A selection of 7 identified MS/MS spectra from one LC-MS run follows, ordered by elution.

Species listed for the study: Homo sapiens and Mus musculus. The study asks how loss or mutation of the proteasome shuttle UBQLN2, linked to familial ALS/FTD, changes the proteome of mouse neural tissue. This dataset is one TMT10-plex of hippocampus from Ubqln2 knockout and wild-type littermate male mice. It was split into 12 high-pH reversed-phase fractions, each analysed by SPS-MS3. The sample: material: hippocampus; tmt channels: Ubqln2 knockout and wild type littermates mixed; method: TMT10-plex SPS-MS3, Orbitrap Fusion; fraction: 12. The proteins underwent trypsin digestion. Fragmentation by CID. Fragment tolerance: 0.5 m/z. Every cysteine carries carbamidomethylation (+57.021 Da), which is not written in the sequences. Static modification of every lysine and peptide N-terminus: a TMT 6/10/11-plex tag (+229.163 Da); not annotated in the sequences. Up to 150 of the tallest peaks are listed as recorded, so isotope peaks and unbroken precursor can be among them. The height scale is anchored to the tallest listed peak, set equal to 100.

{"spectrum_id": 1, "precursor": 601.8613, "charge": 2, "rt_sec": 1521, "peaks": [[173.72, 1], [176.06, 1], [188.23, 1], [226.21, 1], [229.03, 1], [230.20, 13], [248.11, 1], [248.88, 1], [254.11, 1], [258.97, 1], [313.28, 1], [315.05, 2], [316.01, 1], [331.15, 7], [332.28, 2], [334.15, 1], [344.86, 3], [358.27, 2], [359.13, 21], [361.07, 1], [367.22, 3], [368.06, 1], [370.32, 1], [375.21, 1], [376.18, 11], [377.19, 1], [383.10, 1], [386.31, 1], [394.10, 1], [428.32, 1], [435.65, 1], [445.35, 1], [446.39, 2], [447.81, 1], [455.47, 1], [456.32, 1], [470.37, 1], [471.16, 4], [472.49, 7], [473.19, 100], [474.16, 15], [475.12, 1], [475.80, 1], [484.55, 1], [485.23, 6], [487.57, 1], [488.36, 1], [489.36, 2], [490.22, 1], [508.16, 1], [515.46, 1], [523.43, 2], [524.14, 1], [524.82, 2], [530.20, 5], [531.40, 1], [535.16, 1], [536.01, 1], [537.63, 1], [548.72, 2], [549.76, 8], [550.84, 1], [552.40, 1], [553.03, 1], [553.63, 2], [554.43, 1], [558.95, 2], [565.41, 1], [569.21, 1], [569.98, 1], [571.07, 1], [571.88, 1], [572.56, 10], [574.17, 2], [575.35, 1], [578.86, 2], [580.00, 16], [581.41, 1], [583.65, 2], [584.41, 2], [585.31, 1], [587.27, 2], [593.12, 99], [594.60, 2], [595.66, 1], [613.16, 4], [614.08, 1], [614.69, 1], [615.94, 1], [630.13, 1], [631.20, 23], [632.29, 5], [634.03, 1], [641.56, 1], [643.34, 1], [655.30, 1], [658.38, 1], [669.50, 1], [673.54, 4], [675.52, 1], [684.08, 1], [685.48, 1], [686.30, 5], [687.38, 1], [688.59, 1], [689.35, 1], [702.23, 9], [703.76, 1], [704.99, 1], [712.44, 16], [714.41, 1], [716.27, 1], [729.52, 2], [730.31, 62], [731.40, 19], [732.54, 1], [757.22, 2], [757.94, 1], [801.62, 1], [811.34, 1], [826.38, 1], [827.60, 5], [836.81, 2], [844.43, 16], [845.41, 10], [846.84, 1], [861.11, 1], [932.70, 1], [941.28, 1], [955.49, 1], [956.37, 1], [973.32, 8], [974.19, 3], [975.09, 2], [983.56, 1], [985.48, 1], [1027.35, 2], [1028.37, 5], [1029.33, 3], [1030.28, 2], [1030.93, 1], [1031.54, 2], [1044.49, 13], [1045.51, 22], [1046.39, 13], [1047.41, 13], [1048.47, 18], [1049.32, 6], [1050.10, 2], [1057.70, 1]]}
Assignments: 376.18 y1 +K; 844.43 y6; 359.13 b1 +E; 530.20 b3 +NG; 631.20 b4 +T; 358.27 y1-H2O; 613.16 b4-H2O; 331.15 a1; 473.19 b2 or y2; 712.44 y5-H2O or b5-H2O; 730.31 y5 or b5; 593.12 parent-H2O^2+; 377.19 y1 M+1; 531.40 b3 M+1; 614.08 b4-H2O M+1; 632.29 b4 M+1; 845.41 y6 M+1
Hits:
1) ENGTVPK - good, 85%
2) ENSAPVK - speculative, 5%
Formula: C47[13C]8H93N11[15N]2O16
Precursor mass error: +0.7 ppm
Matched intensity: 53%
Bond coverage: 4 of 6
Measured neutral mass: 1201.708 Da

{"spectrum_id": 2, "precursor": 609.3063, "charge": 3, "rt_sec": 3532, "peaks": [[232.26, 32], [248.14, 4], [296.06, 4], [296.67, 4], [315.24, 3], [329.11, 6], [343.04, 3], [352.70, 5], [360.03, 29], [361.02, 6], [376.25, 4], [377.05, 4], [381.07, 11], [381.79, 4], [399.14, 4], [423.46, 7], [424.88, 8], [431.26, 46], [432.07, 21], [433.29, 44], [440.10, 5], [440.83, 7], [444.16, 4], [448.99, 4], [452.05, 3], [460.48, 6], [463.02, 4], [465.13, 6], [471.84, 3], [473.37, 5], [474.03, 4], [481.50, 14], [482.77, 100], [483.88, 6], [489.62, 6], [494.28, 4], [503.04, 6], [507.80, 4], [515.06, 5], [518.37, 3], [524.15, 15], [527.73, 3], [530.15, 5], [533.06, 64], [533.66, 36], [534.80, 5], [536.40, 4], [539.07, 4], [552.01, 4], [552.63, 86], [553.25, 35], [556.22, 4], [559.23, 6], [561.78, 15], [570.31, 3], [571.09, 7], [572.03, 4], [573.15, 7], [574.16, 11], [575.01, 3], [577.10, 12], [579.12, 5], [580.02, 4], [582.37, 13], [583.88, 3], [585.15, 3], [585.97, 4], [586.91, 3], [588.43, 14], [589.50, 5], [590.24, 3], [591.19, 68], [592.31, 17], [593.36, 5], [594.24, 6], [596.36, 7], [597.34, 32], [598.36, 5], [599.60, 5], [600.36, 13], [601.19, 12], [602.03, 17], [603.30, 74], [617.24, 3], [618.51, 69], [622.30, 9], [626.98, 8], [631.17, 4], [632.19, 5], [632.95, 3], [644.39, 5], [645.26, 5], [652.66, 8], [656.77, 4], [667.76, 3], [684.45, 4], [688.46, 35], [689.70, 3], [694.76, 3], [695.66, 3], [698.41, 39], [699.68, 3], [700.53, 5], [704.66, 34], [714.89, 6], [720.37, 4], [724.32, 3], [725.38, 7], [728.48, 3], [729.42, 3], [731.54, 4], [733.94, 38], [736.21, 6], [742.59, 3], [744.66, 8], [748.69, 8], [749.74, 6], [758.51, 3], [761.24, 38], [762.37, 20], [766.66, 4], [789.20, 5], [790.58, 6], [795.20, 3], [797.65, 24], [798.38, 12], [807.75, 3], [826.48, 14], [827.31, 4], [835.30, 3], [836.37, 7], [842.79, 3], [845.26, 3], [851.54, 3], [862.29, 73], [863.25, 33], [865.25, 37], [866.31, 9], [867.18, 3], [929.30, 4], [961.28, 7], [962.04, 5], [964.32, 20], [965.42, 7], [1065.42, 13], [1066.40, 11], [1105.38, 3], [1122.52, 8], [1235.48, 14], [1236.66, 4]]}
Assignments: 232.26 y2 +GR; 360.03 y3 +Q; 431.26 y4 +A; 591.19 y5 +C; 761.24 y7 +GL; 381.07 y7^2+; 862.29 y8 +T; 961.28 y9 +V; 481.50 y9^2+; 494.28 b2 +TY; 622.30 b3 +Q; 736.21 b4 +N; 865.25 b5 +E; 964.32 b6 +V; 1065.42 b7 +T; 533.06 b7^2+; 1122.52 b8 +G; 561.78 b8^2+; 1235.48 b9 +L; 618.51 b9^2+; 698.41 b10^2+ +C; 733.94 b11^2+ +A; 797.65 b12^2+ +Q; 826.48 b13^2+ +G; 574.16 y5-NH3; 524.15 b7-H2O^2+; 552.63 b8-H2O^2+; 361.02 y3 M+1; 575.01 y5-NH3 M+1; 592.31 y5 M+1; 762.37 y7 M+1; 863.25 y8 M+1; 866.31 b5 M+1; 965.42 b6 M+1; 1066.40 b7 M+1; 1236.66 b9 M+1
Hits:
1) TYQNEVTGLCAQGR - firm, 99%
Formula: C73[13C]4H125N22[15N]O26S
Precursor mass error: -1.1 ppm
Matched intensity: 49%
Bond coverage: 12 of 13
Measured neutral mass: 1824.897 Da

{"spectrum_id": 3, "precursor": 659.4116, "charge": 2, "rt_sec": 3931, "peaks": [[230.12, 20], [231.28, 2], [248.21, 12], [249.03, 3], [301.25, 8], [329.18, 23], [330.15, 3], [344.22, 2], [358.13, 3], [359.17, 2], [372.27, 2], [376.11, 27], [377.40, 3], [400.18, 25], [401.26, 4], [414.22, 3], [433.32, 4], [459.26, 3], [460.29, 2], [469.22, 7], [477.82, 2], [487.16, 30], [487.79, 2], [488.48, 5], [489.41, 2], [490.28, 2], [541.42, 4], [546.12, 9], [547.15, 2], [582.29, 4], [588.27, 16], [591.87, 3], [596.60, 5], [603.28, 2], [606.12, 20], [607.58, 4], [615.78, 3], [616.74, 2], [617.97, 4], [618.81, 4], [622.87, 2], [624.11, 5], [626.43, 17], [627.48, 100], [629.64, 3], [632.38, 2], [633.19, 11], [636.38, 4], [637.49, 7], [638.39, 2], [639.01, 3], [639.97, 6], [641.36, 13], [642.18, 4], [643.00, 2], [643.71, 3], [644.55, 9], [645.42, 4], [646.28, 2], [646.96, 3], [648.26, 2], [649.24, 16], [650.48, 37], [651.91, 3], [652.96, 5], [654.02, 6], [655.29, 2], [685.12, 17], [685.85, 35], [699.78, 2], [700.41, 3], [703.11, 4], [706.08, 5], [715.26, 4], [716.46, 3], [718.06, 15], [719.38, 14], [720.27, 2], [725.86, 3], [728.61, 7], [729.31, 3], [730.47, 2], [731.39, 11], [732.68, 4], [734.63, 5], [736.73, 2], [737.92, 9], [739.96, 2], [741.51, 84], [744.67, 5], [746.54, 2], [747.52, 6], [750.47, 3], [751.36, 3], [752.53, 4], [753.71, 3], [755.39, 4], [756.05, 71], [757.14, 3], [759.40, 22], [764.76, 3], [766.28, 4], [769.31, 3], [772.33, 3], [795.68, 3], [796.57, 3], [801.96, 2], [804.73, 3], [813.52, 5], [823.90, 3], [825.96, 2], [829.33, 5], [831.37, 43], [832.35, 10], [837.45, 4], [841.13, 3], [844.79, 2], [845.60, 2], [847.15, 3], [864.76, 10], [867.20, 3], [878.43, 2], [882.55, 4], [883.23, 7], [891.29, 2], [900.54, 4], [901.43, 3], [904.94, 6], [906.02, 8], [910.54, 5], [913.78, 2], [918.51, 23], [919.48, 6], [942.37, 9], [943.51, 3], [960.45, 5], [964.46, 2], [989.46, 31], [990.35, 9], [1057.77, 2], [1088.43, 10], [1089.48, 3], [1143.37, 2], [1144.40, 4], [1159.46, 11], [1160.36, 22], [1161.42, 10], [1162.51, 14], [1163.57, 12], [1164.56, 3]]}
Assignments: 376.11 y1 +K; 546.12 y3 +GL; 633.19 y4 +S; 831.37 y6 +PT; 918.51 y7 +S; 989.46 y8 +A; 329.18 b1 +V; 400.18 b2 +A; 487.16 b3 +S; 685.12 b5 +PT; 772.33 b6 +S; 829.33 b7 +G; 942.37 b8 +L; 469.22 b3-H2O; 301.25 a1; 372.27 a2; 459.26 a3; 650.48 parent-H2O^2+; 401.26 b2 M+1; 547.15 y3 M+1; 832.35 y6 M+1; 919.48 y7 M+1; 943.51 b8 M+1; 990.35 y8 M+1
Hits:
1) VASPTSGLK - firm, 99%
Formula: C53[13C]8H106N12[15N]2O17
Precursor mass error: +1.3 ppm
Matched intensity: 27%
Bond coverage: 7 of 8
Measured neutral mass: 1316.809 Da

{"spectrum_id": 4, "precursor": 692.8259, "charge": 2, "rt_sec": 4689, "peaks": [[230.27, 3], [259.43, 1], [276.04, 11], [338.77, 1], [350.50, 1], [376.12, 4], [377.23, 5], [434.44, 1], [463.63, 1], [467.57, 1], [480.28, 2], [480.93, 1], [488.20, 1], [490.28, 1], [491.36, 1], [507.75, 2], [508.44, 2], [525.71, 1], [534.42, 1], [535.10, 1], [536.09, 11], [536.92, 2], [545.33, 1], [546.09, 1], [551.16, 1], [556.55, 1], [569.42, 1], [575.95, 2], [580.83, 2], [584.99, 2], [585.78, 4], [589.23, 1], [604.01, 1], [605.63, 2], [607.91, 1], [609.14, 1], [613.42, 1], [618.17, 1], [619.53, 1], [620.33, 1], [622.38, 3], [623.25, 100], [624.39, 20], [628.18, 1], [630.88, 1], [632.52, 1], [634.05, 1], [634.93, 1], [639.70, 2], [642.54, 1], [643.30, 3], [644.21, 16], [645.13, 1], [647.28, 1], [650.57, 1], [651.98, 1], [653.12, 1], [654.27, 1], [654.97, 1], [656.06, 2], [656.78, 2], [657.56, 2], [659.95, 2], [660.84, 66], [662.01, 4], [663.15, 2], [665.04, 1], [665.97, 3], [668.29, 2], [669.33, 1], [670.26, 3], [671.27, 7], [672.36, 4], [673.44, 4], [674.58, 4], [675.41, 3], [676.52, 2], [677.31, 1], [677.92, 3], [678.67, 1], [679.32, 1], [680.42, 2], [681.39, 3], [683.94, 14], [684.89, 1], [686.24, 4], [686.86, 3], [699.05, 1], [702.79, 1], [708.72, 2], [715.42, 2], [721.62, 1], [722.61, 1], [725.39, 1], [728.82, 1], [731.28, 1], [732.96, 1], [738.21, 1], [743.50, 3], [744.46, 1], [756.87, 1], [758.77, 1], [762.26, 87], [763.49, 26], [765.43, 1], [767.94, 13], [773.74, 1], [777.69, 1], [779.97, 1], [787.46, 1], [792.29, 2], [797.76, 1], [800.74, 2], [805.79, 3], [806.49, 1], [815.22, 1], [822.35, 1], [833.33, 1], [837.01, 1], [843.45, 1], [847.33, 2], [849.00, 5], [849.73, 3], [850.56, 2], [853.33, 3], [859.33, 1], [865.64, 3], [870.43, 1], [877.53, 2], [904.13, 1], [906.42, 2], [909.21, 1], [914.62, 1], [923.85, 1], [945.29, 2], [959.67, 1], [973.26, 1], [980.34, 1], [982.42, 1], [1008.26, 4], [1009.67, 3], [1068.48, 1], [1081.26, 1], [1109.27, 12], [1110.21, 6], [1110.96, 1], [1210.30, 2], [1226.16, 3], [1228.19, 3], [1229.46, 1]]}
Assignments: 276.04 y2 +TR; 536.09 y4 +ME; 762.26 y6 +PE; 1008.26 y8 +MD; 377.23 b1 +F; 623.25 b3 +MD; 1109.27 b7; 683.94 parent-H2O^2+; 536.92 y4 M+1; 624.39 b3 M+1; 1110.21 b7 M+1
Hits:
1) FMDPEMETR - good, 95%
Formula: C56[13C]4H94N13[15N]O19S2
Precursor mass error: +0.5 ppm
Matched intensity: 44%
Bond coverage: 4 of 8
Measured neutral mass: 1383.637 Da

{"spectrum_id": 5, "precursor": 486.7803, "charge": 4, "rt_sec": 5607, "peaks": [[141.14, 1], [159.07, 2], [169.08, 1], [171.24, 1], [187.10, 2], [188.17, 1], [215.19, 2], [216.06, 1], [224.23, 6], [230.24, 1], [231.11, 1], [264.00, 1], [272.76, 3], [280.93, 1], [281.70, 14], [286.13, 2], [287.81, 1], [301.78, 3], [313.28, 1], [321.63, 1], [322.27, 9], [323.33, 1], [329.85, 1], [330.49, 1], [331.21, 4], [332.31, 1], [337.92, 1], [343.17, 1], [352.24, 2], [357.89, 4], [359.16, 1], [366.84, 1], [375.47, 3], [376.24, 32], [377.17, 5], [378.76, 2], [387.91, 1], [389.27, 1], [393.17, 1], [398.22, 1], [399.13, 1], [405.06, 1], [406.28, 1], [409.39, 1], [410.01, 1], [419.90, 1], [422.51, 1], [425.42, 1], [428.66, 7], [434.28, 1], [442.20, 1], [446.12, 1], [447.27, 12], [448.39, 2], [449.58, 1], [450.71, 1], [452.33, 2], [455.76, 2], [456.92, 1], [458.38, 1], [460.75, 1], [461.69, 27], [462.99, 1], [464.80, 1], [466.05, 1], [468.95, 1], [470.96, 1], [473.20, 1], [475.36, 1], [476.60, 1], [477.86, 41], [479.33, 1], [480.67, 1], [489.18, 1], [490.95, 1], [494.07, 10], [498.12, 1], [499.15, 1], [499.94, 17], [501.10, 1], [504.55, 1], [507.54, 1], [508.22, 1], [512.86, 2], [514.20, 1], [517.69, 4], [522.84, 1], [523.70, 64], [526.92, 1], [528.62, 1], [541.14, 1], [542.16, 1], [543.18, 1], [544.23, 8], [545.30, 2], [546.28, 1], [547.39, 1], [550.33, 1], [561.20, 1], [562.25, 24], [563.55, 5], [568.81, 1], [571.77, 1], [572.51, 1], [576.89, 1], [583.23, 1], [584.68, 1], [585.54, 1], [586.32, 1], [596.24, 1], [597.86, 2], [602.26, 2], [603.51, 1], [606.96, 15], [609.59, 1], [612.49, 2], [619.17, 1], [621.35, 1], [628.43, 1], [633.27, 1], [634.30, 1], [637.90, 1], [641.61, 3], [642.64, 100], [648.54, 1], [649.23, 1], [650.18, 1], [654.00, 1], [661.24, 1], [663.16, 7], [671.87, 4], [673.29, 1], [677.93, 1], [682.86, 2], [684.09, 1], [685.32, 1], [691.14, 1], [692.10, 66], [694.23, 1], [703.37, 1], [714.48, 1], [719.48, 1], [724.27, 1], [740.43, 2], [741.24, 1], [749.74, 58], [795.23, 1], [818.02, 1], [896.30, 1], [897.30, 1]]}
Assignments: 376.24 y1 +K; 447.27 y2 +A; 224.23 y2^2+; 562.25 y3 +D; 281.70 y3^2+; 331.21 y4^2+ +V; 671.87 y11^2+; 499.94 b7^2+; 606.96 b9^2+ +TL; 642.64 b10^2+ +A; 692.10 b11^2+ +V; 749.74 b12^2+ +D; 544.23 y3-H2O; 612.49 y10-H2O^2+; 377.17 y1 M+1; 448.39 y2 M+1; 545.30 y3-H2O M+1
Hits:
1) QMLTASHTLAVDAK - firm, 99%
Formula: C79[13C]8H148N20[15N]2O25S
Precursor mass error: +0.3 ppm
Matched intensity: 58%
Bond coverage: 7 of 13
Measured neutral mass: 1943.092 Da

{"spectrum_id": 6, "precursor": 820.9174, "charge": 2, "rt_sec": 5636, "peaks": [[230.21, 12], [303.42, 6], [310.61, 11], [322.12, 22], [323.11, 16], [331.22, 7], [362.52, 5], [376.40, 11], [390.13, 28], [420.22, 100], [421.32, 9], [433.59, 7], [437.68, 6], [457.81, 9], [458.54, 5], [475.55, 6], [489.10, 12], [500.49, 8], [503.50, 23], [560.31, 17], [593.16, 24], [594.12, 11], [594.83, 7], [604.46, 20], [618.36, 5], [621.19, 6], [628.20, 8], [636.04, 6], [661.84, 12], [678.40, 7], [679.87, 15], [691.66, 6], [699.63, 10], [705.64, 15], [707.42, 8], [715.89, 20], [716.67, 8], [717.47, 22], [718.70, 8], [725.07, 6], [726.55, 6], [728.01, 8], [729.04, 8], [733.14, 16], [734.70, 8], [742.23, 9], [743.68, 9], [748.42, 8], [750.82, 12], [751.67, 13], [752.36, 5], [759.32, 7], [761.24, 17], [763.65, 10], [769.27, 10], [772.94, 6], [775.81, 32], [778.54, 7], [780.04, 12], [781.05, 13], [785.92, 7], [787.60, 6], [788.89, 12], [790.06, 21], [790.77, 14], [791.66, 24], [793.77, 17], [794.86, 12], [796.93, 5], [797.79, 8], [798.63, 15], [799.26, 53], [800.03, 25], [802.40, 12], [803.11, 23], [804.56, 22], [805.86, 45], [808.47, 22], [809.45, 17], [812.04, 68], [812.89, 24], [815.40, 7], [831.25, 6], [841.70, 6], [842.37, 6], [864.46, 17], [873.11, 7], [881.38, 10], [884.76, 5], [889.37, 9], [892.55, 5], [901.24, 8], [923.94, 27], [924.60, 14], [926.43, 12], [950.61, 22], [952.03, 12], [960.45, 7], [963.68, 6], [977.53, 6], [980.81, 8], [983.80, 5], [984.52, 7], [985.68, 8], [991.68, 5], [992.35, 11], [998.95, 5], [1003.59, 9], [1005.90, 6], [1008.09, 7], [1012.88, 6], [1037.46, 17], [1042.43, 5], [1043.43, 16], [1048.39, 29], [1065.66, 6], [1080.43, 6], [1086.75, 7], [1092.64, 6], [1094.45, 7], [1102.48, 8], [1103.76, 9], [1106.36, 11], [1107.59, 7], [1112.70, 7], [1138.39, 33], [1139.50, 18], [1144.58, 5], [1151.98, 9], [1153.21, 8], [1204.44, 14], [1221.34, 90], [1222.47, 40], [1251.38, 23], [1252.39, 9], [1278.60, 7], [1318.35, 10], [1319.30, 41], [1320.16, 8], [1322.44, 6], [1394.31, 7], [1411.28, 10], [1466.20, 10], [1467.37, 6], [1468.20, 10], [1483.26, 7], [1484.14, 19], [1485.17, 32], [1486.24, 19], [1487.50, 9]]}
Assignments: 420.22 y4; 1037.46 y9; 1138.39 y10 +T; 1251.38 y11 +I; 390.13 b1 +C; 717.47 b4 +ITL; 864.46 b5 +F; 992.35 b6 +Q; 1106.36 b7 +N; 1221.34 b8 +D; 1322.44 b9 +T; 759.32 y7-H2O; 1204.44 b8-NH3; 812.04 parent-H2O^2+; 421.32 y4 M+1; 1139.50 y10 M+1; 1222.47 b8 M+1; 1252.39 y11 M+1
Hits:
1) CITLFQNDTGSR - firm, 99%
Formula: C66[13C]4H114N19[15N]O23S
Precursor mass error: +0.7 ppm
Matched intensity: 25%
Bond coverage: 9 of 11
Measured neutral mass: 1639.820 Da

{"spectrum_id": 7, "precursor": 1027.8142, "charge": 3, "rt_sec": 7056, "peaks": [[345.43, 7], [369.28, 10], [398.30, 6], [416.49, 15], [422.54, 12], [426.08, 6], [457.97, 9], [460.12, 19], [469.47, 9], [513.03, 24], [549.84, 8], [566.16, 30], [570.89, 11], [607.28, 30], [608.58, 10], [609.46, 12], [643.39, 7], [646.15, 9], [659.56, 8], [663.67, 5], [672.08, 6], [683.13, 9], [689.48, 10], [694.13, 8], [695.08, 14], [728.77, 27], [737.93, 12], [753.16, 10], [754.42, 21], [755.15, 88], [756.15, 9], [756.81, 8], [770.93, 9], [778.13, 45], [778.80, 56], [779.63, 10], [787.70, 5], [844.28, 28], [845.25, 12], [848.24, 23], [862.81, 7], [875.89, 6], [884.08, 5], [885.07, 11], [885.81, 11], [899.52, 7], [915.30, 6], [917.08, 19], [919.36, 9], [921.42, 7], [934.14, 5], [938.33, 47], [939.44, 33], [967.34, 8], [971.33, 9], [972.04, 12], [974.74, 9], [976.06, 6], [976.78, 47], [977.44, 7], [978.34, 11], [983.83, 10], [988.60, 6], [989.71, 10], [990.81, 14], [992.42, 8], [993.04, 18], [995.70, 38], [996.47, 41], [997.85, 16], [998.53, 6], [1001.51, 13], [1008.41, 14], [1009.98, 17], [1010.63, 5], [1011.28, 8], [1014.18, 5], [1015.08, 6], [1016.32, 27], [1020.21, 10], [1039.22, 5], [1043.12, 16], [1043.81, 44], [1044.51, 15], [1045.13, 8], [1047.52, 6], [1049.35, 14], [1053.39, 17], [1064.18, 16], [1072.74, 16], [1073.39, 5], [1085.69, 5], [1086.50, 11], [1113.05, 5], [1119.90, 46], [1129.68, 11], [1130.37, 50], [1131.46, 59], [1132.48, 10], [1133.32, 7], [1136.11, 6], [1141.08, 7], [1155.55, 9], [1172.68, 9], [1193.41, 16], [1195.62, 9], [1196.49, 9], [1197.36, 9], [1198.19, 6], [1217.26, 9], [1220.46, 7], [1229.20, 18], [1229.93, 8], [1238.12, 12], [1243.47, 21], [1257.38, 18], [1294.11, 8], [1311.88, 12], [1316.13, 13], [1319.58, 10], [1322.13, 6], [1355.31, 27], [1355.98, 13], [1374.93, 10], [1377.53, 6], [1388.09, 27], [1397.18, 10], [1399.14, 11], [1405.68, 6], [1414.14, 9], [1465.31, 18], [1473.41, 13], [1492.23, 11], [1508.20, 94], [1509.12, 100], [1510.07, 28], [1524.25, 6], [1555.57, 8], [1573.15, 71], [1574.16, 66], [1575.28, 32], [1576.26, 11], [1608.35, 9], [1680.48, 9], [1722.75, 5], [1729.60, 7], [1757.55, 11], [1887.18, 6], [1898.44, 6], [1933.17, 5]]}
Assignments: 607.28 y5; 754.42 y6 +F; 938.33 y8 +PS; 1196.49 y11 +GSN; 1509.12 y14 +PSQ; 755.15 y14^2+; 848.24 y16^2+ +SV; 976.78 y18^2+ +PC; 1020.21 y19^2+ +S; 1119.90 y21^2+ +AQ; 345.43 b1 +D; 416.49 b2 +A; 1043.81 b8; 566.16 b9^2+ +S; 787.70 b13^2+; 972.04 b17^2+; 1072.74 b19^2+ +SN; 1238.12 b22^2+ +PSF; 1311.88 b23^2+ +F; 1355.31 b24^2+ +S; 1405.68 b25^2+ +T; 398.30 b2-H2O; 778.80 b13-H2O^2+; 1229.20 b22-H2O^2+; 939.44 y8 M+1; 1510.07 y14 M+1
Hits:
1) DAPEMAAQSPCSVPSQGSNPSFFSTPR - firm, 99%
Formula: C128[13C]4H202N35[15N]O45S2
Precursor mass error: +1.2 ppm
Matched intensity: 31%
Bond coverage: 15 of 26
Measured neutral mass: 3080.421 Da